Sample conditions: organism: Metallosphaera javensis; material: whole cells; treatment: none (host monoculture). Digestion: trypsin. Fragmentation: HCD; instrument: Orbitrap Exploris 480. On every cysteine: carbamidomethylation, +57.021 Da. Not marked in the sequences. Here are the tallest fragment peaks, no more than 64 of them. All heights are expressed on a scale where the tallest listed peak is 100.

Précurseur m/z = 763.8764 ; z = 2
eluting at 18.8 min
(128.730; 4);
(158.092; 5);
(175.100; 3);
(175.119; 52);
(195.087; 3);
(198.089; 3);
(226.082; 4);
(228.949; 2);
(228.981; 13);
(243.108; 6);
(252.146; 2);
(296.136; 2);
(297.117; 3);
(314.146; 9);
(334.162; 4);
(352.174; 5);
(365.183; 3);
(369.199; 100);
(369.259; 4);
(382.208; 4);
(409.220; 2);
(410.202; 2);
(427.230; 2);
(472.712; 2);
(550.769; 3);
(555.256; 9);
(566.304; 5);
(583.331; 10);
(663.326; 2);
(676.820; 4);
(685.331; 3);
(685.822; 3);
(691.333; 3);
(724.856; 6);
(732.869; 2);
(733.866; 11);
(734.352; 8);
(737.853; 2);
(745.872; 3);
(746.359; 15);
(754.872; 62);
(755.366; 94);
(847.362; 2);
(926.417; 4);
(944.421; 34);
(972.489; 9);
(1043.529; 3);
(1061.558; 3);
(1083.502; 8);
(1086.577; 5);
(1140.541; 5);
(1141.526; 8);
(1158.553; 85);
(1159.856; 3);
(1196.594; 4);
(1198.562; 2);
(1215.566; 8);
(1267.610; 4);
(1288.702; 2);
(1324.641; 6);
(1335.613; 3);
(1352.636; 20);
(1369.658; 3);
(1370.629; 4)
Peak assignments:
y1-NH3+ 158.092
y1+ 175.119
internal GH 195.087
b2-NH3+ 226.082
b2+ 243.108
b3-H2O+ 296.136
b3-NH3+ 297.117
b3+ 314.146
y3-NH3+ 352.174
y3+ 369.199
b4-H2O+ 409.220
b4-NH3+ 410.202
b4+ 427.230
y8++ 472.712
y9++ 550.769
b5-NH3+ 566.304
b5+ 583.331
b12++ 676.820
y12-NH3++ 691.333
parent-H2O++ 754.872
parent-NH3++ 755.366
y7+ 847.362
y8-H2O+ 926.417
y8+ 944.421
b8+ 972.489
b9+ 1043.529
y9-NH3+ 1083.502
b10-H2O+ 1140.541
b10-NH3+ 1141.526
b10+ 1158.553
b11+ 1215.566
y11-NH3+ 1267.610
a12+ 1324.641
b12-NH3+ 1335.613
b12+ 1352.636
Interpretation: QNAIRPYEADGHR
Assignment confidence: secure, 99%
Also possible: none
Modifications: none; Formula: C64H99N23O21; Calculated monoisotopic mass: 1525.7386 Da; Bond coverage: 10 of 12; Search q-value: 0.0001; Observed mass: 1525.738 Da; Stretches of unproven order: Q1-N2, Y7-E8